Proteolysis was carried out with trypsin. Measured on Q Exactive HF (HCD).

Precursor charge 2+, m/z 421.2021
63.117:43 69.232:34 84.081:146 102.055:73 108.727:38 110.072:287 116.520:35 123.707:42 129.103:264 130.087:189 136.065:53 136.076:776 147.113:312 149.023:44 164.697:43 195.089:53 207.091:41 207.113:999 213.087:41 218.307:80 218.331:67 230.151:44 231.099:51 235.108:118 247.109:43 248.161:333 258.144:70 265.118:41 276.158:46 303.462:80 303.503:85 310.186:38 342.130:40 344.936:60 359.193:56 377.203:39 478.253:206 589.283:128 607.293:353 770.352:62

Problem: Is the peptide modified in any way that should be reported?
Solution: No, there is none to report.

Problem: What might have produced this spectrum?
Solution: AYETETK (near certain, 99%)

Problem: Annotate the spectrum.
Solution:
| m/z | ion |
|---|---|
| 207.113 | a2 |
| 136.076 | imm Y |
| 607.293 | y5 |
| 248.161 | y2 |
| 147.113 | y1 |
| 129.103 | y1-18 |
| 478.253 | y4 |
| 130.087 | y1-17 |
| 84.081 | imm K-17 |
| 589.283 | y5-18 |
| 235.108 | b2 |
| 102.055 | imm E |
| 770.352 | y6 |
| 359.193 | y3-18 |
| 231.099 | ET internal |
| 230.151 | y2-18 |
| 213.087 | ET-18 internal |
| 377.203 | y3 |

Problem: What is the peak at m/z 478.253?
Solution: m/z 478.253: y4, the last 4 residues (TETK), charge 1+.

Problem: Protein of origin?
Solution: Obg-like ATPase 1 (CG1354, Q8SWU7), residues 279 to 285 (shared; other genes: 2).